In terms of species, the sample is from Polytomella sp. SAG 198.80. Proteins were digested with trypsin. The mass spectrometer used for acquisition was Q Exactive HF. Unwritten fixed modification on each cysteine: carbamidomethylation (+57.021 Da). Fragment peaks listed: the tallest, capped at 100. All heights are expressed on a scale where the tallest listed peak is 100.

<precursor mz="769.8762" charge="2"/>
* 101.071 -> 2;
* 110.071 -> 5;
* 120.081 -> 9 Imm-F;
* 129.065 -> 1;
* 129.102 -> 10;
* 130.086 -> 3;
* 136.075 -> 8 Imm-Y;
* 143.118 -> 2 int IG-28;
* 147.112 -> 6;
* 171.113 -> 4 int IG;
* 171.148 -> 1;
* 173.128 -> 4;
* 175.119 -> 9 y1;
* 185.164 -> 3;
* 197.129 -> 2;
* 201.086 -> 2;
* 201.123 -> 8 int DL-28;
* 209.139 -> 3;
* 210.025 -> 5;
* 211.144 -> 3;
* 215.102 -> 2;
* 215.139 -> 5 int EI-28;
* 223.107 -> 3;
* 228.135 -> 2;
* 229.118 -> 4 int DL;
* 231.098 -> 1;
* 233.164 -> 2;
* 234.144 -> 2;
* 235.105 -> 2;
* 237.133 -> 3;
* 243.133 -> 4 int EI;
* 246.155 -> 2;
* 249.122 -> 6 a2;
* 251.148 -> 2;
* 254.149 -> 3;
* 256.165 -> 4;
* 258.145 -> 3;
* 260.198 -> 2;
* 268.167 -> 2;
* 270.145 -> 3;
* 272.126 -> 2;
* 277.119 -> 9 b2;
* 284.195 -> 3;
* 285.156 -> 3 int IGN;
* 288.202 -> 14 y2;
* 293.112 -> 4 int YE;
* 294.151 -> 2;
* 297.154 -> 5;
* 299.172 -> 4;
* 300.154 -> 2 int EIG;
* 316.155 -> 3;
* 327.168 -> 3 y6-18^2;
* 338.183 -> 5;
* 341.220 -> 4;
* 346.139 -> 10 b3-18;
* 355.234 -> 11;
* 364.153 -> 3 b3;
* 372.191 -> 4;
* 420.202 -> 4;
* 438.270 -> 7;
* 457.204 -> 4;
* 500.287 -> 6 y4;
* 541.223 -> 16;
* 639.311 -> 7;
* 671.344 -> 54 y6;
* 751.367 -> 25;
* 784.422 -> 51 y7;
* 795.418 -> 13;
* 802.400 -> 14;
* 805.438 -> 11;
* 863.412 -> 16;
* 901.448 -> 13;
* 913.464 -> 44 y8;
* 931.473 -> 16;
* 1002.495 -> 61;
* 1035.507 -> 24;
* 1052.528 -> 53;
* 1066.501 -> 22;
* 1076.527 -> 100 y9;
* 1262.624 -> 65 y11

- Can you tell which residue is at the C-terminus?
  Arginine, written R.

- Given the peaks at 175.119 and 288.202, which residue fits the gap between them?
  Taking the difference yields 113.083, in agreement with leucine or isoleucine (L/I), residue mass 113.084.

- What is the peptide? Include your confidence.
  * FESVYEIGNPDLR: 99%

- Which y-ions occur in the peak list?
  y1, y2, y4, y6, y7, y8, y9 and y11.

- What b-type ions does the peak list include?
  b2 and b3.